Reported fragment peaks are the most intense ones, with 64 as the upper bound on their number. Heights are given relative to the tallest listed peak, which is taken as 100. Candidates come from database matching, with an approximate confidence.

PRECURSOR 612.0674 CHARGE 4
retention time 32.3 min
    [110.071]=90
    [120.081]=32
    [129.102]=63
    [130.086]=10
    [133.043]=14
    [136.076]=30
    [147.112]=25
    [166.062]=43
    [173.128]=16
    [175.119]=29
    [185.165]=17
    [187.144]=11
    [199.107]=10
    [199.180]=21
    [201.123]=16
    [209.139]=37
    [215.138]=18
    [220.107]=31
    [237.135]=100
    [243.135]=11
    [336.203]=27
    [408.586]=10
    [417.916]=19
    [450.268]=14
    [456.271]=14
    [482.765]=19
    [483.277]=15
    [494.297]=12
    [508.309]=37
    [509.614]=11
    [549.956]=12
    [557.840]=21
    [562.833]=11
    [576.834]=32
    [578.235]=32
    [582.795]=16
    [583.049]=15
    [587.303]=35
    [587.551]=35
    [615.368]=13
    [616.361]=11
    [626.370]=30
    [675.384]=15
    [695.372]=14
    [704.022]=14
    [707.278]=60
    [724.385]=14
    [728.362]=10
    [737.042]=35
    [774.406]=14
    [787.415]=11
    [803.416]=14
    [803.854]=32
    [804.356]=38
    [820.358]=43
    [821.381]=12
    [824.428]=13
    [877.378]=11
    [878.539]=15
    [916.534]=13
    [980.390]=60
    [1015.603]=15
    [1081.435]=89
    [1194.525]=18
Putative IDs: {"VHVLQGPKAIAHITC(+57.02)IENC(+57.02)ER": "confident, 99%"}
Theoretical neutral mass: 2444.2417 Da | Share of listed intensity explained: 52% | Cleavages seen: 11 of 20 | Neutral mass: 2444.240 Da
Peak annotations: 175.119 -> y1, 578.235 -> y4, 707.278 -> y5, 820.358 -> y6, 980.390 -> y7, 1081.435 -> y8, 1194.525 -> y9, 704.022 -> y18^3, 737.042 -> y19^3, 587.303 -> y20^4, 237.135 -> b2, 336.203 -> b3, 557.840 -> b11^2, 626.370 -> b12^2, 417.916 -> b12^3, 616.361 -> b6-H2O, 209.139 -> a2, 187.144 -> internal IT-CO, 215.138 -> internal IT, 243.135 -> internal IE, 110.071 -> imm. H, 133.043 -> imm. C(cam), 587.551 -> y20^4 13C

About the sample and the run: The sample: run type: standard. Fragmentation was carried out by HCD. Source: synthetic peptides.